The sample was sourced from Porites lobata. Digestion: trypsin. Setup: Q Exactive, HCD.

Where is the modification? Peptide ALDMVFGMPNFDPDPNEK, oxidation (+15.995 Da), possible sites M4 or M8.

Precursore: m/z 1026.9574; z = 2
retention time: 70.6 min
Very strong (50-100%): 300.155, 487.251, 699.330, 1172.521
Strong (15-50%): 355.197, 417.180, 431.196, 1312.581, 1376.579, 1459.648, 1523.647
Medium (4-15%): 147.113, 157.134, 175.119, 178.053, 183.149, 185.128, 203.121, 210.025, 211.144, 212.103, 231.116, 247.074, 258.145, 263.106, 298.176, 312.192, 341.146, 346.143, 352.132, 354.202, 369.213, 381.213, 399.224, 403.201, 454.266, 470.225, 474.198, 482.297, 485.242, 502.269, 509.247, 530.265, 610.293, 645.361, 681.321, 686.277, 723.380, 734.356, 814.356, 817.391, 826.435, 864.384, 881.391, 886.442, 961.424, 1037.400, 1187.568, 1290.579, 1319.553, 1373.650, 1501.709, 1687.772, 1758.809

The modification is placed on M8, which gives ALDMVFGM(+15.99)PNFDPDPNEK. The modification must be on M8, not on M4, to fit b4 at 431.196, y12 at 1376.579 and y13 at 1523.647.

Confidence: 99%
Assigned peaks: 147.11 is y1 | 487.25 is y4 | 699.33 is y6 | 814.36 is y7 | 961.42 is y8 | 1172.52 is y10 | 1319.55 is y11 | 1376.58 is y12 | 1523.65 is y13 | 185.13 is b2 | 300.16 is b3 | 431.20 is b4 | 530.27 is b5 | 734.36 is b7 | 881.39 is b8 | 258.15 is y2-H2O | 470.23 is y4-NH3 | 681.32 is y6-H2O | 1312.58 is y12-CH4SO | 1459.65 is y13-CH4SO | 817.39 is b8-CH4SO | 1290.58 is b12-CH4SO | 157.13 is a2 | 403.20 is a4 | 502.27 is a5 | 203.12 is internal MV-CO | 212.10 is internal PN | 231.12 is internal MV | 247.07 is internal DM | 341.15 is internal PNE | 346.14 is internal DMV | 352.13 is internal FGM(+15.99) | 474.20 is internal PNFD | 686.28 is internal PNFDPD